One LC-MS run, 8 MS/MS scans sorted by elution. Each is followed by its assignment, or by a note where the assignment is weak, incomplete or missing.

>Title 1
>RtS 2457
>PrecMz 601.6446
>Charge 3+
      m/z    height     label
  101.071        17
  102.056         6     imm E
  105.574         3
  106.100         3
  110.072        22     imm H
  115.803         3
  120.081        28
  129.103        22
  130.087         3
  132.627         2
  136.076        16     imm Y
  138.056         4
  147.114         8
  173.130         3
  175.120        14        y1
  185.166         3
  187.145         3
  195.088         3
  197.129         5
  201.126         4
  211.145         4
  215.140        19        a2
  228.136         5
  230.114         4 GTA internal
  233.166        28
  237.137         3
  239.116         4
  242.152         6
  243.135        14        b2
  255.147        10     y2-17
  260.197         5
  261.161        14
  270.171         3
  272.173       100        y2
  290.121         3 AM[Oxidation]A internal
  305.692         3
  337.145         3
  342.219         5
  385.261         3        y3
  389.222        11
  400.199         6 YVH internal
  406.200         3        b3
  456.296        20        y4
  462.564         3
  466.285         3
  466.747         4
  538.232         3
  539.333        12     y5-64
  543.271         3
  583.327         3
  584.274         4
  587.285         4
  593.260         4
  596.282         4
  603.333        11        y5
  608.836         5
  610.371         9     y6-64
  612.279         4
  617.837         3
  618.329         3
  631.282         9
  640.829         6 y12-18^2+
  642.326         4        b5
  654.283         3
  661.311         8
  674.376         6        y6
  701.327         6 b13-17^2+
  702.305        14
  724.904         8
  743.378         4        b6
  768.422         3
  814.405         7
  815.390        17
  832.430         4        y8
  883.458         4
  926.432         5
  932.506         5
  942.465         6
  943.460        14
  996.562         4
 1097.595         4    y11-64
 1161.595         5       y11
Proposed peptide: LEYVHTLN[Deamidated]GTAM[Oxidation]AIPR (prob. 90%)
Formula: C79H127N21O25S; Intensity explained: 46%; Residues the ladder does not order: L1-E2, V4-H5, L7-N8, G9-T10

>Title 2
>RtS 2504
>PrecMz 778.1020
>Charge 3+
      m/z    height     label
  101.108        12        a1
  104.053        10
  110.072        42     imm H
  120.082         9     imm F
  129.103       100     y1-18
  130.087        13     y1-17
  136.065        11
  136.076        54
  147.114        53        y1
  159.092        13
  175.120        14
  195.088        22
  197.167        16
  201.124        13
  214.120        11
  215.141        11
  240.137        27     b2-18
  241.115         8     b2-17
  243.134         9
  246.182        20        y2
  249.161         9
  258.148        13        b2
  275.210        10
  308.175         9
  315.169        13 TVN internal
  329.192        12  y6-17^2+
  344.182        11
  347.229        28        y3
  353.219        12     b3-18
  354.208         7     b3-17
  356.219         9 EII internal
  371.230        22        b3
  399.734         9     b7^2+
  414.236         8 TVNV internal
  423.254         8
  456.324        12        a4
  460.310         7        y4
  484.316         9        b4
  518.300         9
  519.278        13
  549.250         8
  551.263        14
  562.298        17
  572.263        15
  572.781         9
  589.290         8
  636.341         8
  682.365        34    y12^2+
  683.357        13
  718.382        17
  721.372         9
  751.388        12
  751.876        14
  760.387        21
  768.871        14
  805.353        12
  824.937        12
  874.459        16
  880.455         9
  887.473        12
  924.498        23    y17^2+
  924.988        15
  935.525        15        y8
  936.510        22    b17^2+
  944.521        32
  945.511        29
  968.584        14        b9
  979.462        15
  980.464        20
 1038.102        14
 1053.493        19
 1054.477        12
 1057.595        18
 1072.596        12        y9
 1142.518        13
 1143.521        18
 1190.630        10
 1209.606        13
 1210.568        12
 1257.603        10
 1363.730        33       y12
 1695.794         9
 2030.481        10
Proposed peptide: KEIITVNVAPGHHFNDVITVK isolated at M+1 (prob. 98%)
Formula: C106H171N29O30; Intensity explained: 44%; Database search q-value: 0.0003; Residues the ladder does not order: K1-E2, T5-N7, V8-A9, P10-H12, F14-V17

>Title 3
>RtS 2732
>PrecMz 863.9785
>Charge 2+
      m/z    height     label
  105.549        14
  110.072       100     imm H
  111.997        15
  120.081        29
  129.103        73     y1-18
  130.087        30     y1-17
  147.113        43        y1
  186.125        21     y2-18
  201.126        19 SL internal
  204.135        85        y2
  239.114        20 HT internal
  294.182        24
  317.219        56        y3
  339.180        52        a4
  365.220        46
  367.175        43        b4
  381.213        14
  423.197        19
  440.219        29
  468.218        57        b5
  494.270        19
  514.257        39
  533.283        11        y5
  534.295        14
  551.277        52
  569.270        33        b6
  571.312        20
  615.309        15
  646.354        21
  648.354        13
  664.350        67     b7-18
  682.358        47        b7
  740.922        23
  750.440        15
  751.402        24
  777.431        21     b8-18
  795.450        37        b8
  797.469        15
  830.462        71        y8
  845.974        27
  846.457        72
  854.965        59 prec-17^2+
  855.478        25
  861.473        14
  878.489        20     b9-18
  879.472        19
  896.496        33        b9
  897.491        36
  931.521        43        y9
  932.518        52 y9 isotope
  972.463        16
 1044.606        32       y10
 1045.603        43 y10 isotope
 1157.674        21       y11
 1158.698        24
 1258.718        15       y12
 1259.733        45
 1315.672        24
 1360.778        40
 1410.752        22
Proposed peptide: TGAHTTLITPSLTDIGK isolated at M+1 (prob. 99%)
Formula: C75H128N20O26; Intensity explained: 59%; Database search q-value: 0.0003; Residues the ladder does not order: T1-H4, P10-L12, T13-D14

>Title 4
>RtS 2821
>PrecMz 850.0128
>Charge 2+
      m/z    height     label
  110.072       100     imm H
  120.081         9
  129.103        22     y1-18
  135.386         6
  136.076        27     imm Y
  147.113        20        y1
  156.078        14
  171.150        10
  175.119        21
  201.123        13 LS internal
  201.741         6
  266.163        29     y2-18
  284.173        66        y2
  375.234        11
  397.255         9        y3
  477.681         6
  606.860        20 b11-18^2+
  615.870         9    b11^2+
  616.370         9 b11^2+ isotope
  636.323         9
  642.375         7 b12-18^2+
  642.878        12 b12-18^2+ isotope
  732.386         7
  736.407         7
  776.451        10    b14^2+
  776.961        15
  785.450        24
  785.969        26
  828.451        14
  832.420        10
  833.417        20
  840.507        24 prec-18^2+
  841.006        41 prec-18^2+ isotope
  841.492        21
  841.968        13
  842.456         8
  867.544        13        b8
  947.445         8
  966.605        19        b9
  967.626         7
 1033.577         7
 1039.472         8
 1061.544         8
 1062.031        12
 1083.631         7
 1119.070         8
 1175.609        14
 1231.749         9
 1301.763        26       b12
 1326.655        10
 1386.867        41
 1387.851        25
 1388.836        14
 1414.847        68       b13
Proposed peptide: RLVLLSGQVYTALHK isolated at M+1 (prob. 85%)
Formula: C78H132N22O20; Intensity explained: 56%; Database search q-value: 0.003; Residues the ladder does not order: R1-Q8, Y10-T11

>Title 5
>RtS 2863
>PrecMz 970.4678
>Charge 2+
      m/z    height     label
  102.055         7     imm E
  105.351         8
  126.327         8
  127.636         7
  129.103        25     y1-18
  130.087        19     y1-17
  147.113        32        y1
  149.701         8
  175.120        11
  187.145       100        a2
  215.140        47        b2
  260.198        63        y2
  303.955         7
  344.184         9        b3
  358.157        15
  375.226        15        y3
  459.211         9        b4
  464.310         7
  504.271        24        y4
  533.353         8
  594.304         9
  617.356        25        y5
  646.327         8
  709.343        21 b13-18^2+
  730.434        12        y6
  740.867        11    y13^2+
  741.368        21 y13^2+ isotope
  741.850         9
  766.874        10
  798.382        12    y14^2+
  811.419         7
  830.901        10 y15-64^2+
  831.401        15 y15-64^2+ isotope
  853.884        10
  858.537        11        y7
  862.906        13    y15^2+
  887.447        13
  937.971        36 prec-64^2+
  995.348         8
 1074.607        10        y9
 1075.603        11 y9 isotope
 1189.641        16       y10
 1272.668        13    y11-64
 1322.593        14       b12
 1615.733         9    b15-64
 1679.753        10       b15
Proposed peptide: TLEDGSM[Oxidation]DTDKLIEDIK isolated at M+1 (prob. 99%)
Formula: C80H135N19O34S; Intensity explained: 80%; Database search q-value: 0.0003; Residues the ladder does not order: T1-L2, G5-M7, T9-D10

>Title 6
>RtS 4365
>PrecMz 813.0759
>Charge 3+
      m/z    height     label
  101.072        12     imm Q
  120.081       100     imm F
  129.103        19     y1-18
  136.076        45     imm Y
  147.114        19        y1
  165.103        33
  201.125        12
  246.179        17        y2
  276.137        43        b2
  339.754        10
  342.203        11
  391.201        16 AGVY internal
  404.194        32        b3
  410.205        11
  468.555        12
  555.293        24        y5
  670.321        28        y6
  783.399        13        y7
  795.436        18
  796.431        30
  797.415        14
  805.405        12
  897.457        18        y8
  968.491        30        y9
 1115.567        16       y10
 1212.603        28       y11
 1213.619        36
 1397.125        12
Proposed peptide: FQQIGAGVYFNPFANIN[Deamidated]GHDVK (prob. 98%)
Formula: C113H161N29O32; Intensity explained: 69%; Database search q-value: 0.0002; Residues the ladder does not order: F1-Q2, I4-N11, G18-D20

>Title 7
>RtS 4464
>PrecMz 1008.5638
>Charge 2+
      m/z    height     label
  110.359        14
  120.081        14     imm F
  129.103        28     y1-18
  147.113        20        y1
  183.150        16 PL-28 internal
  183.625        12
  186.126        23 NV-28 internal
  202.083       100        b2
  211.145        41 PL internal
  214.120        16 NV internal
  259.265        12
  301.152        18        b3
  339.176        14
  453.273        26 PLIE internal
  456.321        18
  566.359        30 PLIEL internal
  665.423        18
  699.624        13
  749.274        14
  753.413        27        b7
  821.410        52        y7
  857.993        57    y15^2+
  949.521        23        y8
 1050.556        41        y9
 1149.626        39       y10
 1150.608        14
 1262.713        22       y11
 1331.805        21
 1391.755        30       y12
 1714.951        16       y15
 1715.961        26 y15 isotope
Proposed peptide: SNVPLIELVTKPDFSDIK isolated at M+1 (prob. 90%)
Formula: C92H151N21O29; Intensity explained: 81%; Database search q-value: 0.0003; Residues the ladder does not order: S1-N2, P4-I6, P12-I17

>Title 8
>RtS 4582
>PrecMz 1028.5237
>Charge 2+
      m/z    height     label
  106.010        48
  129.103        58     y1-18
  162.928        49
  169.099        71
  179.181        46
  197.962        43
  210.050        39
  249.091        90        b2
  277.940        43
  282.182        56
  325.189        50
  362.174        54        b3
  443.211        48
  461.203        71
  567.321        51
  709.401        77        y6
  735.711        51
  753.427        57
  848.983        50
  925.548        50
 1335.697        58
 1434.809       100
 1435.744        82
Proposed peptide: TM[Oxidation]LMDLFYTTIPNHLTK isolated at M+1 (prob. 60%)

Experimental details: Organism: Saccharomyces cerevisiae. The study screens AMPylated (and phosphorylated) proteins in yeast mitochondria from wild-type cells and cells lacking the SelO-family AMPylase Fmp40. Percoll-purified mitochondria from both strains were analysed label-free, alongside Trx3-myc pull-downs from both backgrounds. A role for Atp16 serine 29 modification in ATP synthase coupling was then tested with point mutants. Sample conditions: material: mitochondria; genotype: fmp40 deletion; method: Orbitrap Exploris 480, DDA positive mode. Proteins were digested with trypsin. Peptides were fragmented with HCD.